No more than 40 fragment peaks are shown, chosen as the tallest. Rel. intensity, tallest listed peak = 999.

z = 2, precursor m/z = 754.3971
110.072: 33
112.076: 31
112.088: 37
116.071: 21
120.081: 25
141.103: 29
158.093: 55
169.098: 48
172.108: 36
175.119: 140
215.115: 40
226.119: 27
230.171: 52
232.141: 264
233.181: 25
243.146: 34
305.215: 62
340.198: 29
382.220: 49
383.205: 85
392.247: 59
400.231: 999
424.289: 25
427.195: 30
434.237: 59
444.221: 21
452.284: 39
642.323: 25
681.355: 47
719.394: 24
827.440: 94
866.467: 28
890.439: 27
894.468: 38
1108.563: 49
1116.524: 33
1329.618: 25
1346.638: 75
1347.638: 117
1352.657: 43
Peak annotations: 175.119 is y1, 232.141 is y2, 444.221 is y4, 642.323 is y6, 890.439 is y8, 392.247 is b1, 719.394 is b4, 866.467 is b5, 158.093 is y1-NH3, 215.115 is y2-NH3, 427.195 is y4-NH3, 112.088 is imm R-NH3, 120.081 is imm F, 305.215 is cleaved tag
Rank 1: [+304.2071]-SPETFPTPDGR
Est. probability: 0.90
Elemental formula: C60[13C]7H103N15[15N]2O22; Monoisotopic mass: 1506.7639 Da; Bond coverage: 7 of 10; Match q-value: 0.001; From protein: Epiplakin (Eppk1, Q8R0W0); Location: 1088-1098; Order not fixed by the main ion series: P2-E3, P6-T7, P8-D9

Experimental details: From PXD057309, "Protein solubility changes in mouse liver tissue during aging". Derived from Mus musculus. The sample: run type: fraction series; material: liver; fraction: 22. For digestion, trypsin was used. Data were collected with HCD fragmentation on Orbitrap Exploris 480.